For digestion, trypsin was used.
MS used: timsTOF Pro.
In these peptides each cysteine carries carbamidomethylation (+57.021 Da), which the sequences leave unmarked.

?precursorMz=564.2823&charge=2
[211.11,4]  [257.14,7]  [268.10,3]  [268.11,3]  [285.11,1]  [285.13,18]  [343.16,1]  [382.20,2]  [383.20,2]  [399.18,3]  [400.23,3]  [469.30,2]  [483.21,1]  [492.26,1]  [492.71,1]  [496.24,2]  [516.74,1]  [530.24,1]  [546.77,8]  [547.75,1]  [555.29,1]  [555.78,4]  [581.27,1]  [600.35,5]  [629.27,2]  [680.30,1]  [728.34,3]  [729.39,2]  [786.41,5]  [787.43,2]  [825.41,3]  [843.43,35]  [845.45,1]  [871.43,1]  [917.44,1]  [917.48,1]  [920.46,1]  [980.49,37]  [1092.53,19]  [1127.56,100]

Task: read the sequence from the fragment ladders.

In neutral form, the 2+ precursor at m/z 564.2823 has a mass of 1126.550 Da.

The y ions, taken from the C-terminus, build up from water plus a proton (19.018):
y? 400.23: +381.21 = a gap, not read here
y? 600.35: +200.12 = a gap, perhaps L/I + S, or T + V
y? 729.39: +129.04 = E
y? 786.41: +57.02 = G
y? 843.43: +57.02 = G
y? 980.49: +137.06 = H
The whole peptide (MH+) lies 147.07 above the last y ion, matching F

b series, reading in from the N-terminus, initial value a proton (1.007):
b2 285.13: +284.12 = a gap, perhaps F + H
b? 399.18: +114.05 = a mass that would fit N, or G + G
b? 629.27: +230.09 = a gap, perhaps E + T, or M + V
b? 728.34: +99.07 = V
Last b ion to whole peptide (MH+, less water): 381.21 = a gap, not read here

b 629.27 plus y 600.35 differs from the neutral mass plus two protons by 101.06 = T

Together the steps give FHGGETV[381.21 Da], with each open stretch written as its mass.

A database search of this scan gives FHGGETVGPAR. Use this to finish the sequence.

381.21 = GPAR (calculated 381.212)
Whole peptide: calculated 1126.552 Da, measured 1126.550.

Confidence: very high, 99%
Fragment matches: 400.23 (y4), 600.35 (y6), 729.39 (y7), 786.41 (y8), 843.43 (y9), 980.49 (y10), 285.13 (b2), 399.18 (b4), 629.27 (b6), 728.34 (b7), 383.20 (y4-NH3), 825.41 (y9-H2O), 257.14 (a2), 555.78 (prec-NH3^2), 1127.56 (prec)